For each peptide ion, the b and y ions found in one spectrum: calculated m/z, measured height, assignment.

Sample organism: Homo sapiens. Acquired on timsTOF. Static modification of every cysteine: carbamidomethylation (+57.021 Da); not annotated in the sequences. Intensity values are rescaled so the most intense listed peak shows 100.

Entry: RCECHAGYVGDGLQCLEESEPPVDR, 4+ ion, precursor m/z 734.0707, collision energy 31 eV
MZ 290.15 INT 32 y2
MZ 292.16 INT 100 y5^2
MZ 436.17 INT 34 b7^2
MZ 446.18 INT 23 b3
MZ 486.27 INT 29 y4
MZ 517.70 INT 34 b8^2
MZ 529.24 INT 40 y9^2
MZ 567.23 INT 57 b9^2
MZ 583.32 INT 93 y5
MZ 595.75 INT 32 b10^2
MZ 606.21 INT 12 b4
MZ 653.26 INT 42 b11^2
MZ 665.80 INT 47 y11^2
MZ 681.77 INT 64 b12^2
MZ 712.36 INT 19 y6
MZ 738.31 INT 40 b13^2
MZ 743.27 INT 40 b5
MZ 799.39 INT 45 y7
MZ 802.34 INT 55 b14^2
MZ 814.31 INT 27 b6
MZ 871.33 INT 30 b7
MZ 882.36 INT 76 b15^2
MZ 928.44 INT 23 y8
MZ 938.90 INT 24 b16^2
MZ 1003.42 INT 28 b17^2
MZ 1034.39 INT 25 b8
MZ 1057.48 INT 24 y9
MZ 1060.48 INT 19 y19^2
MZ 1067.94 INT 16 b18^2
MZ 1111.46 INT 27 b19^2
MZ 1133.46 INT 14 b9
MZ 1170.56 INT 21 y10
MZ 1175.98 INT 34 b20^2
MZ 1305.51 INT 15 b11
MZ 1330.59 INT 10 y11
MZ 1603.67 INT 18 b14

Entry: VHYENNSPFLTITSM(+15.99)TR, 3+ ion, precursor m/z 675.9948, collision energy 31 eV
MZ 276.17 INT 39 y2
MZ 306.14 INT 50 y5^2
MZ 362.69 INT 58 y6^2
MZ 400.20 INT 25 b3
MZ 422.68 INT 30 b7^2
MZ 471.21 INT 43 b8^2
MZ 510.23 INT 85 y4
MZ 529.24 INT 59 b4
MZ 544.74 INT 78 b9^2
MZ 591.81 INT 72 y10^2
MZ 611.28 INT 91 y5
MZ 643.28 INT 100 b5
MZ 724.37 INT 27 y6
MZ 757.33 INT 45 b6
MZ 758.88 INT 53 b13^2
MZ 825.41 INT 44 y7
MZ 844.36 INT 35 b7
MZ 938.50 INT 36 y8
MZ 1085.57 INT 41 y9
MZ 1088.48 INT 19 b9
MZ 1182.62 INT 23 y10
MZ 1201.56 INT 27 b10

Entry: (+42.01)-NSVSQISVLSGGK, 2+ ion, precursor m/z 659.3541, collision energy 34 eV
MZ 244.09 INT 35 b2
MZ 261.16 INT 48 y3
MZ 343.16 INT 76 b3
MZ 348.19 INT 92 y4
MZ 430.19 INT 100 b4
MZ 461.27 INT 42 y5
MZ 558.25 INT 35 b5
MZ 560.34 INT 74 y6
MZ 647.37 INT 66 y7
MZ 671.34 INT 86 b6
MZ 758.37 INT 83 b7
MZ 760.46 INT 75 y8
MZ 857.44 INT 53 b8
MZ 888.51 INT 64 y9
MZ 975.55 INT 89 y10
MZ 1057.55 INT 58 b10
MZ 1074.62 INT 39 y11

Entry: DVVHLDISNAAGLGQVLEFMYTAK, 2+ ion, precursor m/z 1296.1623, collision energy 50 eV
MZ 564.31 INT 59 b5
MZ 760.37 INT 70 y6
MZ 879.46 INT 100 b8
MZ 1064.54 INT 38 b10
MZ 1192.60 INT 87 b12
MZ 1286.64 INT 47 y11
MZ 1399.73 INT 21 y12

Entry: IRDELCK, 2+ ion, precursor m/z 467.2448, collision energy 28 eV
MZ 307.14 INT 17 y2
MZ 385.22 INT 14 b3
MZ 420.23 INT 19 y3
MZ 514.26 INT 61 b4
MZ 549.27 INT 28 y4
MZ 627.35 INT 100 b5
MZ 664.30 INT 31 y5
MZ 787.38 INT 26 b6
MZ 820.40 INT 14 y6

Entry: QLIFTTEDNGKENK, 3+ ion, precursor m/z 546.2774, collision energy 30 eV
MZ 261.16 INT 16 y2
MZ 355.23 INT 15 b3
MZ 390.20 INT 44 y3
MZ 467.22 INT 49 y8^2
MZ 517.74 INT 45 y9^2
MZ 568.26 INT 100 y10^2
MZ 575.31 INT 11 y5
MZ 641.80 INT 30 y11^2
MZ 689.36 INT 36 y6
MZ 698.34 INT 38 y12^2
MZ 804.38 INT 29 y7
MZ 933.43 INT 16 y8
MZ 948.47 INT 17 b8
MZ 1034.47 INT 27 y9
MZ 1135.52 INT 37 y10
MZ 1282.59 INT 16 y11

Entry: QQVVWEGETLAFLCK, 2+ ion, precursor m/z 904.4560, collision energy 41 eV
MZ 307.14 INT 30 y2
MZ 356.19 INT 33 b3
MZ 420.23 INT 58 y3
MZ 455.26 INT 26 b4
MZ 567.30 INT 60 y4
MZ 638.33 INT 100 y5
MZ 641.34 INT 30 b5
MZ 751.42 INT 35 y6
MZ 827.40 INT 27 b7
MZ 852.46 INT 75 y7
MZ 956.45 INT 17 b8
MZ 981.51 INT 32 y8
MZ 1038.53 INT 13 y9
MZ 1167.57 INT 14 y10
MZ 1170.58 INT 12 b10
MZ 1241.62 INT 13 b11
MZ 1353.65 INT 17 y11
MZ 1452.72 INT 26 y12

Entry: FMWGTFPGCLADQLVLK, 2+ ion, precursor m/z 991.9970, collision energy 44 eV
MZ 279.12 INT 100 b2
MZ 359.27 INT 40 y3
MZ 600.41 INT 50 y5
MZ 623.26 INT 73 b5
MZ 715.43 INT 30 y6
MZ 770.33 INT 29 b6
MZ 786.47 INT 50 y7
MZ 924.41 INT 70 b8
MZ 1116.61 INT 57 y10
MZ 1213.66 INT 40 y11

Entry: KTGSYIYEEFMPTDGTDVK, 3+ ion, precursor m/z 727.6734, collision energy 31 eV
MZ 416.71 INT 100 y8^2
MZ 462.26 INT 28 y4
MZ 482.23 INT 38 y9^2
MZ 536.25 INT 49 b9^2
MZ 537.27 INT 21 b5
MZ 555.76 INT 51 y10^2
MZ 609.79 INT 25 b10^2
MZ 620.28 INT 42 y11^2
MZ 634.30 INT 22 y6
MZ 650.35 INT 23 b6
MZ 735.35 INT 21 y7
MZ 813.41 INT 16 b7
MZ 832.40 INT 66 y8
MZ 942.46 INT 33 b8
MZ 963.45 INT 33 y9
MZ 976.44 INT 35 y17^2
MZ 1071.50 INT 21 b9
MZ 1110.51 INT 16 y10
MZ 1218.57 INT 21 b10
MZ 1349.61 INT 24 b11